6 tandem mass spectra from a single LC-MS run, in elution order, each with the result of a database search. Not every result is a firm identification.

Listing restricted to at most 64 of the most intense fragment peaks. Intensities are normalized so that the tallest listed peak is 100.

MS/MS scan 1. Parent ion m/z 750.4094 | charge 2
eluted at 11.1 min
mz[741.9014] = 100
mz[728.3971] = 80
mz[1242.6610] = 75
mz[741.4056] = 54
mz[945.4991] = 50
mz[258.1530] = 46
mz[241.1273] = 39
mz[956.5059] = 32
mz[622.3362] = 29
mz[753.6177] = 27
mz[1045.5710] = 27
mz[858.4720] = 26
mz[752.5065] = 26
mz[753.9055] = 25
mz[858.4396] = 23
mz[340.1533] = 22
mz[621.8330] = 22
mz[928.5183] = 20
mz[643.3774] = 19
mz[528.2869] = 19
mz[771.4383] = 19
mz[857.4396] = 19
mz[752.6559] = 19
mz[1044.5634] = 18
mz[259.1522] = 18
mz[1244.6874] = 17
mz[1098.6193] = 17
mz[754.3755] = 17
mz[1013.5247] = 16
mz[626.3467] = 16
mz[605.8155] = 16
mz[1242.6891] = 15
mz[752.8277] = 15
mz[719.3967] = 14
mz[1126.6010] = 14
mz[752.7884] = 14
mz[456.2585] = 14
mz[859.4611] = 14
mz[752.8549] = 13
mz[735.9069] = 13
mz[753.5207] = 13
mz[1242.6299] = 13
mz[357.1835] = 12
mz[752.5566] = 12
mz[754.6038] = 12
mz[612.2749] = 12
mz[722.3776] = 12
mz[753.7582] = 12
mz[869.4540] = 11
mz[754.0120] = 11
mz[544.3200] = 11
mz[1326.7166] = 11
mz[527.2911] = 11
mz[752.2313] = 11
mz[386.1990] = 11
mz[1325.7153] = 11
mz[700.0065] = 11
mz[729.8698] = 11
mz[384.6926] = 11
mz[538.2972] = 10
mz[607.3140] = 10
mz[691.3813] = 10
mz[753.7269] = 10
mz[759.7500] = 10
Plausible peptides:
1. TRPTVSSGAVGLAQR (99%)
Share of listed intensity explained: 48% | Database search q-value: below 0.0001
Interpreted peaks: 241.1273 b(2)-NH3, 258.1530 b(2), 357.1835 y(3)-NH3, 384.6926 b(8)-H2O++, 456.2585 b(4), 527.2911 y(5)-NH3, 538.2972 b(5)-NH3, 544.3200 y(5), 621.8330 y(13)++, 622.3362 y(13)++ iso1, 626.3467 y(6)-NH3, 643.3774 y(6), 691.3813 y(14)-NH3++, 741.4056 precursor-H2O++, 741.9014 precursor-NH3++, 771.4383 y(8), 857.4396 b(9), 858.4720 y(9), 945.4991 y(10), 956.5059 b(10), 1013.5247 b(11), 1044.5634 y(11), 1098.6193 a(12), 1126.6010 b(12), 1242.6891 y(13), 1325.7153 b(14), 1326.7166 b(14) iso1

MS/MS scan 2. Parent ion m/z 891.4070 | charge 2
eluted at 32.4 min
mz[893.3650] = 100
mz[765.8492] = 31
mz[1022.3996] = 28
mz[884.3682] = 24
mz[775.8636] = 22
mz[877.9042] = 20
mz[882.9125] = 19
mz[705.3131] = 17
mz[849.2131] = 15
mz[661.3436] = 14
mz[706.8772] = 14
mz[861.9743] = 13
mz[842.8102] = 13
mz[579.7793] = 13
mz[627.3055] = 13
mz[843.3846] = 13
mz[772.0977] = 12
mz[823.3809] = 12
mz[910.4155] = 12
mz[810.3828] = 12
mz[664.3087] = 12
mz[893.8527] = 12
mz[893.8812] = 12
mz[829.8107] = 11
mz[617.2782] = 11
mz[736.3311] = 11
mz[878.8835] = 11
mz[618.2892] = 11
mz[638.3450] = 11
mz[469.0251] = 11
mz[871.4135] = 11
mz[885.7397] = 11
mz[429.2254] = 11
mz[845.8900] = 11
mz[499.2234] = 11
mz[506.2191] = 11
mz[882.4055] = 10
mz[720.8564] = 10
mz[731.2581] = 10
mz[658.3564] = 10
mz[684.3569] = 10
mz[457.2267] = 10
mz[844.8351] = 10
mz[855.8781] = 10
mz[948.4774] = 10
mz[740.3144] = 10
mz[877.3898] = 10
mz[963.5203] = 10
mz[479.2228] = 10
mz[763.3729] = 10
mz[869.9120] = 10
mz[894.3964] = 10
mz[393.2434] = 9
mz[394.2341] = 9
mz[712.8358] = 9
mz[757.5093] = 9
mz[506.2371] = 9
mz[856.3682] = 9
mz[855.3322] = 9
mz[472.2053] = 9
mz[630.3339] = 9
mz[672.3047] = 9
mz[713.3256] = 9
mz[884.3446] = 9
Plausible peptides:
1. EEVVTM[Oxidation]ETWQEGSLK (90%)
Share of listed intensity explained: 10% | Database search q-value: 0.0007
Interpreted peaks: 457.2267 b(4), 661.3436 y(6), 705.3131 b(6), 712.8358 y(12)++, 882.4055 precursor-H2O++, 882.9125 precursor-NH3++, 948.4774 y(8)

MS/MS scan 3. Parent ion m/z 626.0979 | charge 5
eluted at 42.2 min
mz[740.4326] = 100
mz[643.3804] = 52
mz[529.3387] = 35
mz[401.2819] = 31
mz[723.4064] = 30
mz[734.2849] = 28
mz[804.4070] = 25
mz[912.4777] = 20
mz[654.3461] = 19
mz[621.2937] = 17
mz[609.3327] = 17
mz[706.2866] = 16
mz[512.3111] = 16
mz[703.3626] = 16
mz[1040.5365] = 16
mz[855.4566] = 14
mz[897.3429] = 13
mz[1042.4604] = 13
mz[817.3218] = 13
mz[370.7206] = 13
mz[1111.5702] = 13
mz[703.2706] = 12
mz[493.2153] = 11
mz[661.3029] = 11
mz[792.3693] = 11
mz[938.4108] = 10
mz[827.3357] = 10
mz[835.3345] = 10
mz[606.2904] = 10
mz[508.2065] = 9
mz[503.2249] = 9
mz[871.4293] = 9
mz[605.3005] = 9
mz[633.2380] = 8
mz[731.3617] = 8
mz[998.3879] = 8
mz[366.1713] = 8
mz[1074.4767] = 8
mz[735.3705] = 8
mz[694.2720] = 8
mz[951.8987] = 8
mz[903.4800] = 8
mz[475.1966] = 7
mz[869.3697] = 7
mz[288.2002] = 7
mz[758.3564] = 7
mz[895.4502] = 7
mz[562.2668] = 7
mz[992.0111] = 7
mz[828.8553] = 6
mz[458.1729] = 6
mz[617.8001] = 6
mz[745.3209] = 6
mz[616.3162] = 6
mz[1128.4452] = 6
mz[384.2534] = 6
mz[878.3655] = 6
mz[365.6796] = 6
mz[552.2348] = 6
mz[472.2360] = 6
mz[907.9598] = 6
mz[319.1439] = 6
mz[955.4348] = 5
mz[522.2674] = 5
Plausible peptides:
1. FTSTC[Carbamidomethyl]HFTYPASHDLHLAQGDPNQLLR (90%)
Share of listed intensity explained: 53% | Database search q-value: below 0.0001
Interpreted peaks: 288.2002 y(2), 366.1713 internal-HDL, 370.7206 y(6)++, 384.2534 y(3)-NH3, 401.2819 y(3), 508.2065 internal-PASHD, 512.3111 y(4)-NH3, 529.3387 y(4), 621.2937 internal-PASHDL, 643.3804 y(5), 706.2866 a(6), 723.4064 y(6)-NH3, 734.2849 b(6), 740.4326 y(6), 855.4566 y(7), 895.4502 y(8)-NH3, 912.4777 y(8), 951.8987 b(16)++, 1040.5365 y(9), 1111.5702 y(10)

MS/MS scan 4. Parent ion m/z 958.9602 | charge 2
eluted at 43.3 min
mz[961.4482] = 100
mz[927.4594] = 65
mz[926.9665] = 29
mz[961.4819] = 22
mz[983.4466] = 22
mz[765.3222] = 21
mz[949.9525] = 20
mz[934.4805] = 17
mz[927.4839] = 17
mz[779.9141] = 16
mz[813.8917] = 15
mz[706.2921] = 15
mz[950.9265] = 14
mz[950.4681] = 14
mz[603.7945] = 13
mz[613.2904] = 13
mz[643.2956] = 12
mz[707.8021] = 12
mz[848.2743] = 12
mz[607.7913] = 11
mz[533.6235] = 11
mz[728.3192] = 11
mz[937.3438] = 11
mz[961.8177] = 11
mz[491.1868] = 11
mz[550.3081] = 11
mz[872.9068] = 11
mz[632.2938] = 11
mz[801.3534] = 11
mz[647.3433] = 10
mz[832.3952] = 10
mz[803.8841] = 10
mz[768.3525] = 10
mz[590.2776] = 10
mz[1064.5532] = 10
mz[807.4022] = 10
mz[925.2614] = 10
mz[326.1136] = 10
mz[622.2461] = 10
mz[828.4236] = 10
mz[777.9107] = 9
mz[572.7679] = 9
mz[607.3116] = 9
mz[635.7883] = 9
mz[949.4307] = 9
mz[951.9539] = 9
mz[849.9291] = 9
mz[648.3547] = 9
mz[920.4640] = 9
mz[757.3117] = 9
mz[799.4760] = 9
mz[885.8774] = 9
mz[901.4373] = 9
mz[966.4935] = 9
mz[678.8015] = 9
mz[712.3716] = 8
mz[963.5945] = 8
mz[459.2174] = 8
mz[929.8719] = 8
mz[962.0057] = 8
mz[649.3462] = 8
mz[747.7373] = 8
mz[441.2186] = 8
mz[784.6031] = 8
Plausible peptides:
1. GVM[Oxidation]LSHDNITWMAGAVAK (60%)
Interpreted peaks: 459.2174 y(9)-NH3++, 635.7883 b(11)++, 647.3433 y(7), 728.3192 b(13)-NH3++, 807.4022 y(15)++, 934.4805 y(9), 949.9525 precursor-H2O++, 983.4466 b(9)

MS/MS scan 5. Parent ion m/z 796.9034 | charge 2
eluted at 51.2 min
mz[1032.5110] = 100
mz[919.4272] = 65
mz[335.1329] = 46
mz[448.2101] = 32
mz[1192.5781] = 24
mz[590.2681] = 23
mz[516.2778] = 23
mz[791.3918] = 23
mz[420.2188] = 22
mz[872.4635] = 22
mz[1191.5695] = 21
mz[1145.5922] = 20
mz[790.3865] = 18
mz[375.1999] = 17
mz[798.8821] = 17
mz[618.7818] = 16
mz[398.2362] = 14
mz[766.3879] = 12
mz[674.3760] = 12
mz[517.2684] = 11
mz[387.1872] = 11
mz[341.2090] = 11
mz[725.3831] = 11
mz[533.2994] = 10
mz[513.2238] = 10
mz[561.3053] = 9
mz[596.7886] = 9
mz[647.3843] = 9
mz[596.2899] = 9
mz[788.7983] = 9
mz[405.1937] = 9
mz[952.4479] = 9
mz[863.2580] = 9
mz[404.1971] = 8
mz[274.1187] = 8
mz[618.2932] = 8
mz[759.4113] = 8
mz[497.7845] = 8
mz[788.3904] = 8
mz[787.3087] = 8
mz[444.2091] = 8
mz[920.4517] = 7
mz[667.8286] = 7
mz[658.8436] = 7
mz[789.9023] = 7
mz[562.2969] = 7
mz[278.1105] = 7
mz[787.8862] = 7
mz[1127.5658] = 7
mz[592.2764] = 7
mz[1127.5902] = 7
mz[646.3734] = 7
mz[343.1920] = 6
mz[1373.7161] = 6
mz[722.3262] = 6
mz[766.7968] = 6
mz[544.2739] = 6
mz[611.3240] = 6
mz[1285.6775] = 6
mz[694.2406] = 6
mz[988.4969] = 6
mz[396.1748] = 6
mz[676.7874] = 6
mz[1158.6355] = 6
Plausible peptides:
1. GYNLILETVNAEEK (99%)
Share of listed intensity explained: 43% | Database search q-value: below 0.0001
Interpreted peaks: 335.1329 b(3), 387.1872 y(3)-H2O, 405.1937 y(3), 420.2188 a(4), 448.2101 b(4), 544.2739 b(5)-NH3, 590.2681 y(5), 674.3760 b(6), 788.3904 precursor-NH3++, 790.3865 y(7), 919.4272 y(8), 1032.5110 y(9), 1127.5902 y(10)-H2O, 1145.5922 y(10)

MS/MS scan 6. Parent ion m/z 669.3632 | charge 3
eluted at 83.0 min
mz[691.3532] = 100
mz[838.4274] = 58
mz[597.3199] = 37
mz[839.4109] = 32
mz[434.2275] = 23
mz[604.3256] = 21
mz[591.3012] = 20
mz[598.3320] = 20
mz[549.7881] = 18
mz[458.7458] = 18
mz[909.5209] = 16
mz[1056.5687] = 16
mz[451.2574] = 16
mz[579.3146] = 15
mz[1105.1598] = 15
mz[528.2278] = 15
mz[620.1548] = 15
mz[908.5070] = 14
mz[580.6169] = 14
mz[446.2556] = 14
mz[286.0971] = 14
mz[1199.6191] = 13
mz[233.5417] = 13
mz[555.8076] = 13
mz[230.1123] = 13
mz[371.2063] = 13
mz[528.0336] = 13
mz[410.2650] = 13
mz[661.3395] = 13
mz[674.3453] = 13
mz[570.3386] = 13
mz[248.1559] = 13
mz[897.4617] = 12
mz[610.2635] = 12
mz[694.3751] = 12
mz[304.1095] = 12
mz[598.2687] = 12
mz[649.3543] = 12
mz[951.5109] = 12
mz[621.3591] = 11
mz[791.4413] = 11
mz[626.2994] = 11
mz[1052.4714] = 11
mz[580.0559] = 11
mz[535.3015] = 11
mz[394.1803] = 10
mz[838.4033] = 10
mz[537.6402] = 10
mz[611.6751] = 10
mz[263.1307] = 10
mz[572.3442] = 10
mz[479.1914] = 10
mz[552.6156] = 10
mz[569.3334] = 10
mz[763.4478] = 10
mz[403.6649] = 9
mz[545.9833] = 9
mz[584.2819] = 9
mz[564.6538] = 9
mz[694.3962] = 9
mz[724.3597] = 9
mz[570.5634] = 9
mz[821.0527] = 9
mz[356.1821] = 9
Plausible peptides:
1. AGLQNLPITFLFSDTQIK (90%)
Share of listed intensity explained: 36% | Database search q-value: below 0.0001
Interpreted peaks: 304.1095 internal-SDT, 549.7881 y(9)++, 569.3334 a(6), 579.3146 b(6)-H2O, 591.3012 y(10)-H2O++, 597.3199 b(6), 604.3256 y(5), 674.3453 y(6)-NH3, 691.3532 y(6), 694.3962 b(7), 838.4274 y(7), 908.5070 b(9), 951.5109 y(8), 1199.6191 y(10)

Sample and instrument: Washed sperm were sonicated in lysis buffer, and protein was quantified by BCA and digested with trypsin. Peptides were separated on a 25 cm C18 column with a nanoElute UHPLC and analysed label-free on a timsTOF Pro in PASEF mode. Sample details: organism: Macaca fascicularis; material: sperm. The peptides come from proteins digested with trypsin. Measured on timsTOF Pro.